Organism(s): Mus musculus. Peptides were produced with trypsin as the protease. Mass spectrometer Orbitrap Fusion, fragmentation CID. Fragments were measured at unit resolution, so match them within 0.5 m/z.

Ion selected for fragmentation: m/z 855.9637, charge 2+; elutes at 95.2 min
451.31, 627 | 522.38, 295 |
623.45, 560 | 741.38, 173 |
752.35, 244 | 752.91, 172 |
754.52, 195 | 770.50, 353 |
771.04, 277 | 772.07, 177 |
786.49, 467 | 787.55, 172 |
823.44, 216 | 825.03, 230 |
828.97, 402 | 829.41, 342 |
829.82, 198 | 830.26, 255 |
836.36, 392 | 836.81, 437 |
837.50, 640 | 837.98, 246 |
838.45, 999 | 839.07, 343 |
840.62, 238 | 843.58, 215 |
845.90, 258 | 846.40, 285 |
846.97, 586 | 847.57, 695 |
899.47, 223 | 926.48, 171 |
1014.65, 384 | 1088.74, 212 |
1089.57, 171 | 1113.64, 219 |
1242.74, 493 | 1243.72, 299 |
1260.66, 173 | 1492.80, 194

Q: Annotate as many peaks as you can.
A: y_1 (451.31) | parent-H2O 2+ (846.97) | y_3 (623.45) | y_8 (1242.74) | y_4 (786.49) | y_6 (1014.65) | y_11 2+ (770.50) | y_8 isotope (1243.72) | y_2 (522.38) | y_5 (899.47) | y_7 (1113.64) | b_12 (1260.66) | y_4 isotope (787.55)

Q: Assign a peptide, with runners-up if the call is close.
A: GNPTVEVDLYTAK(+304.21)
Probability: 0.99
Also possible: none found

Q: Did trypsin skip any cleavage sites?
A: It has none.

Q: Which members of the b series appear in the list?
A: b12.

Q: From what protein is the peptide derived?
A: Gamma-enolase (Eno2, P17183), residues 16 to 28; the same sequence is also encoded elsewhere (other genes: 2).

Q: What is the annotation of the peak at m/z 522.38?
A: The ion at m/z 522.38 is y_2, corresponding to the last 2 residues (AK), charge 1+.